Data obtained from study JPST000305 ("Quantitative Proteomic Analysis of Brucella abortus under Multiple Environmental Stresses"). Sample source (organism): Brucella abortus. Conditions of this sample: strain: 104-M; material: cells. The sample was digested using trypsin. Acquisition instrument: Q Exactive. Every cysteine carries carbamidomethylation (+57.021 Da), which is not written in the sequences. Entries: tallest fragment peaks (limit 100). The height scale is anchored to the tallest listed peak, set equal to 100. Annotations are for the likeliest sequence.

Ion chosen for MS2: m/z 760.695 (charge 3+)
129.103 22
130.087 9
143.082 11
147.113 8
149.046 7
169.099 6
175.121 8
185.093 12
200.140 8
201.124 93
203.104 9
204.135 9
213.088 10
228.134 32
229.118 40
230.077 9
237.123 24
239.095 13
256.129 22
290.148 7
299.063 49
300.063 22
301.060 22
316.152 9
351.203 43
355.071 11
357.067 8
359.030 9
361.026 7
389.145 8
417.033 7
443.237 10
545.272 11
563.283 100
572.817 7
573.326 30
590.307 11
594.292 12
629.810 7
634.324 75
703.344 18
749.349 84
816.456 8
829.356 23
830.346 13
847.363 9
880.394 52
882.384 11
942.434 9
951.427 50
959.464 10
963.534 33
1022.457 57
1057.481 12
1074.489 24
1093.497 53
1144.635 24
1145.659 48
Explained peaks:
mz,ion
147.11,y1
204.14,y2
351.20,y3
563.28,y5
634.32,y6
749.35,y7
880.39,y8
951.43,y9
1022.46,y10
1093.50,y11
229.12,b2
316.15,b3
847.36,b8
1074.49,b10
129.10,y1-H2O
130.09,y1-NH3
545.27,y5-H2O
829.36,b8-H2O
942.43,b9-H2O
201.12,a2
143.08,internal AA
169.10,internal AP
185.09,internal PD-CO
200.14,internal NL-CO
213.09,internal PD
228.13,internal NL
Interpretation: DISCNLGSLNIAAAMDAPDFGK
Conf.: very high
Modified residues: only the fixed ones | Chemical formula: C96H154N26O34S2 | Calculated mass: 2279.0562 Da | Cleavages seen: 14 of 21 | Organism: Brucella abortus